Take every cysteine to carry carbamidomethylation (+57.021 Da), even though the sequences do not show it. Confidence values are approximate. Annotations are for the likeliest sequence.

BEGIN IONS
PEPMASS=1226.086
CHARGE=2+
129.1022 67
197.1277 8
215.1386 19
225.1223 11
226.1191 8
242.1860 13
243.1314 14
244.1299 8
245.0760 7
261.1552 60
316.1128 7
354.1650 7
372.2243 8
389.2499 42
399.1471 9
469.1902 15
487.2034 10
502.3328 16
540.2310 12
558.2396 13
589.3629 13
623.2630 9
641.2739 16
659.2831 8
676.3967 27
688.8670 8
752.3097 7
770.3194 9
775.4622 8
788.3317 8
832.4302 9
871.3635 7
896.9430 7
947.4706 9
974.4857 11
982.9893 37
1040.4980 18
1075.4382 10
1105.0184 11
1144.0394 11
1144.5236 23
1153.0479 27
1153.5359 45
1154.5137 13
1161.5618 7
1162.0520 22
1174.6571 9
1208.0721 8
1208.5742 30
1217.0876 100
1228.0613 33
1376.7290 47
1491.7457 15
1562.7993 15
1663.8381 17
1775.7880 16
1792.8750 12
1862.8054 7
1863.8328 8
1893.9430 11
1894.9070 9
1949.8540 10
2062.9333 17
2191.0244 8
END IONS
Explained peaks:
| m/z | ion |
|---|---|
| 261.1552 | y2 +NK |
| 389.2499 | y3 +K |
| 502.3328 | y4 +L |
| 589.3629 | y5 +S |
| 676.3967 | y6 +S |
| 775.4622 | y7 +V |
| 1174.6571 | y10 +NRE |
| 1376.7290 | y12 +AM |
| 688.8670 | y12++ |
| 1491.7457 | y13 +D |
| 1562.7993 | y14 +A |
| 1663.8381 | y15 +T |
| 832.4302 | y15++ |
| 1792.8750 | y16 +E |
| 896.9430 | y16++ |
| 1893.9430 | y17 +T |
| 947.4706 | y17++ |
| 982.9893 | y18++ +A |
| 1040.4980 | y19++ +D |
| 1105.0184 | y20++ +E |
| 1161.5618 | y21++ +L |
| 243.1314 | b2 +EL |
| 487.2034 | b4 +ED |
| 558.2396 | b5 +A |
| 659.2831 | b6 +T |
| 788.3317 | b7 +E |
| 1075.4382 | b10 +TAD |
| 1775.7880 | b16 |
| 1862.8054 | b17 +S |
| 1949.8540 | b18 +S |
| 2062.9333 | b19 +L |
| 2191.0244 | b20 +K |
| 1153.0479 | b21++ +N |
| 129.1022 | y1-H2O |
| 244.1299 | y2-NH3 |
| 372.2243 | y3-NH3 |
| 974.4857 | y18-NH3++ |
| 225.1223 | b2-H2O |
| 354.1650 | b3-H2O |
| 469.1902 | b4-H2O |
| 540.2310 | b5-H2O |
| 641.2739 | b6-H2O |
| 770.3194 | b7-H2O |
| 871.3635 | b8-H2O |
| 1144.0394 | b21-H2O++ |
| 1144.5236 | b21-NH3++ |
| 215.1386 | a2 |
| 1217.0876 | p-H2O++ |
| 242.1860 | int(LK) |
| 245.0760 | int(ED) |
| 316.1128 | int(EDA) |
Best match: ELEDATETADAMNREVSSLKNK 99%
Modified residues: none; Matched intensity: 81%; Backbone bonds with an ion: 18 of 21; Precursor neutral mass: 2450.157 Da

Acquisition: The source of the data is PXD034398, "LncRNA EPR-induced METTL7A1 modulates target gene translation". The sample derives from Mus musculus. The study examines how the lncRNA EPR induces Mettl7a1 in mouse mammary gland cells and what METTL7A1 does in the cytoplasm. Mass spectrometry identified proteins co-purifying with FLAG-tagged METTL7A1 in NMuMG cells compared with mock cells, pointing to translation initiation factors and RNA-binding proteins. Digestion enzyme: trypsin. The peptides were measured on Q Exactive.